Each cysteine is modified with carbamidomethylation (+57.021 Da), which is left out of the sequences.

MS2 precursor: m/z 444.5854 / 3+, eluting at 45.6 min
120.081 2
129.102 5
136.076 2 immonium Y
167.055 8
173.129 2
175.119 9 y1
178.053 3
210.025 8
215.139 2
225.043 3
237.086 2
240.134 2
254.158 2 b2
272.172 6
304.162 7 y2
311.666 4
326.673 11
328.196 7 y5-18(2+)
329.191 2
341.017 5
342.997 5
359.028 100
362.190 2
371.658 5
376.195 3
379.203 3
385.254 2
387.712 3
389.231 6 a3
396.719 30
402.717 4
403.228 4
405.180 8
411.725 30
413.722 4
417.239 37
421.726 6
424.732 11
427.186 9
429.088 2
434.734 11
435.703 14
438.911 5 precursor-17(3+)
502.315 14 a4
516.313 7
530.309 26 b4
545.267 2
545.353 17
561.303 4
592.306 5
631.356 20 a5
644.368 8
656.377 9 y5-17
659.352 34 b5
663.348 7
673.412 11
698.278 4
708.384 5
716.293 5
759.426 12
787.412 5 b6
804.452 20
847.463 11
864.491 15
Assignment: [+26.0157]-RAYLEQKLER
Reliability: 0.70
Other possibilities: none of these (prob. 0.30)
Neutral mass: 1330.734 Da

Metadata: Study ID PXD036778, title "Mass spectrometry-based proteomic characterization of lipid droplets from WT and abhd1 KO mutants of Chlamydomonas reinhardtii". The material is from Chlamydomonas reinhardtii. Conditions of this sample: material: isolated lipid droplets; treatment: nitrogen starvation; genotype: abhd1-1 knockout. Cleavage enzyme: trypsin. Data were collected on Q Exactive HF.